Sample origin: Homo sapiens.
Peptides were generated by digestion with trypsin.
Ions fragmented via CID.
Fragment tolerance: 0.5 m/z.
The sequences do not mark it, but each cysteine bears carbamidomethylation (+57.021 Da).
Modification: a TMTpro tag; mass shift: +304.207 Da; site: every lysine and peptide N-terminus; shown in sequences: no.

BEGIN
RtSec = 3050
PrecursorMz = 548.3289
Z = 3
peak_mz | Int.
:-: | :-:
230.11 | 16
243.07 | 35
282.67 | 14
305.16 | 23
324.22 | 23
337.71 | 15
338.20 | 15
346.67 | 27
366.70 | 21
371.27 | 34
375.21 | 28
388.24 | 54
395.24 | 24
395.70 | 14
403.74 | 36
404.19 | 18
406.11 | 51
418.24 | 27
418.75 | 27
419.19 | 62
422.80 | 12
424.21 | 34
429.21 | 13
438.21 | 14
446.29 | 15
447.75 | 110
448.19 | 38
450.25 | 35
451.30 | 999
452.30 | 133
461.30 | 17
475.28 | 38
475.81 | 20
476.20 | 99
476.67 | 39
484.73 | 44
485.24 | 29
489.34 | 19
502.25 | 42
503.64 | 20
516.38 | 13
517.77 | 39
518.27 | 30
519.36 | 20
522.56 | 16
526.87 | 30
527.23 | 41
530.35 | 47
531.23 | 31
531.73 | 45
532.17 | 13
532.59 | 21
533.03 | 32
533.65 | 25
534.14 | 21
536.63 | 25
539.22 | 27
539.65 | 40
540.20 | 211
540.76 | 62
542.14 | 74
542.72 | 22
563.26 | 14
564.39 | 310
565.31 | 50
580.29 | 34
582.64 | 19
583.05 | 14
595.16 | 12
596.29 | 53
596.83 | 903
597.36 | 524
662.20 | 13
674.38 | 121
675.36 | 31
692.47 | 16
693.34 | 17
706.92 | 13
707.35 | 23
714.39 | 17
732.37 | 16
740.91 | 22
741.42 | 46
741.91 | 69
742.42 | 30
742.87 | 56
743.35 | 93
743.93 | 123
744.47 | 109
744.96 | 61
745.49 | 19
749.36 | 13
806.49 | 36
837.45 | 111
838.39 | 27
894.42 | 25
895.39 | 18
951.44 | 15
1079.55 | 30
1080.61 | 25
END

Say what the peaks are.
451.30 y1, 564.39 y2, 894.42 y5, 447.75 y5^2, 418.24 b1, 476.20 b6^2, 1079.55 b7, 596.83 b8^2, 540.20 b7^2 or y7^2, 452.30 y1 M+1, 1080.61 b7 M+1

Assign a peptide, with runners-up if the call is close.
#1 LM[Oxidation]ALSNEIK	98%

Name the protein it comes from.
Myomesin-2 (MYOM2, P54296), residues 1004 to 1012.

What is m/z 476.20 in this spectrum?
m/z 476.20 is assigned as b6^2, that is, the first 6 residues (LMALSN), charge 2+.